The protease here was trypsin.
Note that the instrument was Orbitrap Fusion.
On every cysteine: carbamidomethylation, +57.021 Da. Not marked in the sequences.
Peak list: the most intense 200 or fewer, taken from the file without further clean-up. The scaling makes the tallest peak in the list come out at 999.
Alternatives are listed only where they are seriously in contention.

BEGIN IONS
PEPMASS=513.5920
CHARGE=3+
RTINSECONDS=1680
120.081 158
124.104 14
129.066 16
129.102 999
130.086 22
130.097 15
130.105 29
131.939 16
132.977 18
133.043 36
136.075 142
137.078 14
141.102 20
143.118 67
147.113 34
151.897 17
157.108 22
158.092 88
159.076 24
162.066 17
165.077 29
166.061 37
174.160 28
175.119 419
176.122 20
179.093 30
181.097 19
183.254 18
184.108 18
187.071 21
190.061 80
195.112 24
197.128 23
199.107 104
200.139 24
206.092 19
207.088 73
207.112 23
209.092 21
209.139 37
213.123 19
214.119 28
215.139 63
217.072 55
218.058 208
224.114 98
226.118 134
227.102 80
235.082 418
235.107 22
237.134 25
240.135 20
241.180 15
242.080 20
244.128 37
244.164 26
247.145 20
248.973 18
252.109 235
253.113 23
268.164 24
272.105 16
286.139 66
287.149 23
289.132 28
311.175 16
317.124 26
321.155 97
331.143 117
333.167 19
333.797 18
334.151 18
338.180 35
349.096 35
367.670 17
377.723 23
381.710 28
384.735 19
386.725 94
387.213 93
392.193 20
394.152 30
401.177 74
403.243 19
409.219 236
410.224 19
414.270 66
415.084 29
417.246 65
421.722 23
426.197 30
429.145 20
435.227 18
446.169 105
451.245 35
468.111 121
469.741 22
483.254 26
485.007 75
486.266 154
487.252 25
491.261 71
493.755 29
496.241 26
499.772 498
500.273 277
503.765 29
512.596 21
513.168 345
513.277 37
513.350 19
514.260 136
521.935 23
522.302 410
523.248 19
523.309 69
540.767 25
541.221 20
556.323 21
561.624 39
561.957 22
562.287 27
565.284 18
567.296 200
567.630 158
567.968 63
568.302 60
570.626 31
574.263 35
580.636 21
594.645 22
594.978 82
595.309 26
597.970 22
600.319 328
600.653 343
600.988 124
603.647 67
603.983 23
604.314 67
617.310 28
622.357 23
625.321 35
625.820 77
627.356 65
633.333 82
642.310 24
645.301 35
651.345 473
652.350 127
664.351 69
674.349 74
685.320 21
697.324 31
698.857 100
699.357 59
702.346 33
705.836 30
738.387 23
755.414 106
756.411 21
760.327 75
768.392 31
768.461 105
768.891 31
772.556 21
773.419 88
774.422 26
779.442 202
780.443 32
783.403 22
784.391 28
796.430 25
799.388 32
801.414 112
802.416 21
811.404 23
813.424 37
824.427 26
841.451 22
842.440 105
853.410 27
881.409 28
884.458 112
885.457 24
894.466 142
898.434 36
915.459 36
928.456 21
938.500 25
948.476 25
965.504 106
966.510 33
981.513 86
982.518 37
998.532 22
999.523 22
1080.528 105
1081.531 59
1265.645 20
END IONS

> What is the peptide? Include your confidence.
KCGLDADKELAYR
How sure: firm, 99%

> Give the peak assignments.
imm. C(cam)	133.043
imm. Y	136.075
imm. Y+i	137.078
y1-H2O	157.108
y1-NH3	158.092
y1	175.119
y1+i	176.122
b2-NH3	272.105
int. GLD	286.139
b2	289.132
y2-NH3	321.155
int. CGL	331.143
y2	338.180
y6-NH3^2	381.710
y3-NH3	392.193
y3	409.219
y3+i	410.224
int. CGLD	446.169
y8^2	483.254
y4	522.302
y4+i	523.309
y9^2	540.767
b5	574.263
y11-NH3^2	617.310
y11^2	625.820
y5-H2O	633.333
b6	645.301
y5	651.345
y5+i	652.350
y12-NH3^2	697.324
y12^2	705.836
b7	760.327
y6	779.442
y6+i	780.443
y7	894.466
y8-NH3	948.476
y8	965.504
y8+i	966.510
y9	1080.528
y9+i	1081.531